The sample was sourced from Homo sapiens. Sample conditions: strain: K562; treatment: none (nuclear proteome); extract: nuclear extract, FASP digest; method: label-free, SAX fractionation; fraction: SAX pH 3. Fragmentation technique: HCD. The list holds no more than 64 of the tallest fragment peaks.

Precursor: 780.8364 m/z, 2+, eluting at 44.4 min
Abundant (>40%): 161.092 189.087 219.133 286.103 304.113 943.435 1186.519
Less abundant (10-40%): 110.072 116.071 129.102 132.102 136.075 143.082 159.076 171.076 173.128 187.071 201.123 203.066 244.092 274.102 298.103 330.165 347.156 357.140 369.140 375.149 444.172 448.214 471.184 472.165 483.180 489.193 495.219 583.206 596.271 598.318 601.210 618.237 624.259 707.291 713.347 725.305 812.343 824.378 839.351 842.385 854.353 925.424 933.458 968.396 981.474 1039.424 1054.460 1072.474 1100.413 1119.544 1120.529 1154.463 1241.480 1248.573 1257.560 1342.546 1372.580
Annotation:
mz,ion
132.102,y1+
219.133,y2+
598.318,y5+
713.347,y6+
842.385,y7+
943.435,y8+
1072.474,y9+
1186.519,y10+
1257.560,y11+
1372.580,y12+
189.087,b2+
304.113,b3+
375.149,b4+
489.193,b5+
618.237,b6+
1100.413,b10+
1342.546,b12+
201.123,y2-H2O+
330.165,y3-H2O+
824.378,y7-H2O+
925.424,y8-H2O+
1054.460,y9-H2O+
171.076,b2-H2O+
286.103,b3-H2O+
357.140,b4-H2O+
471.184,b5-H2O+
472.165,b5-NH3+
601.210,b6-NH3+
161.092,a2+
347.156,a4+
159.076,internal-DA-CO
187.071,internal-DA
203.066,internal-SD
244.092,internal-NE
274.102,internal-SDA
483.180,internal-TEDH
495.219,internal-EDHL
110.072,immonium H
Possible peptides:
  TSDANETEDHLESL 99%
PTMs: none
Mass error: -0.3 ppm
Explained intensity: 73%
Bond coverage: 11 of 13
Protein's organism: Homo sapiens
Measured neutral mass: 1559.658 Da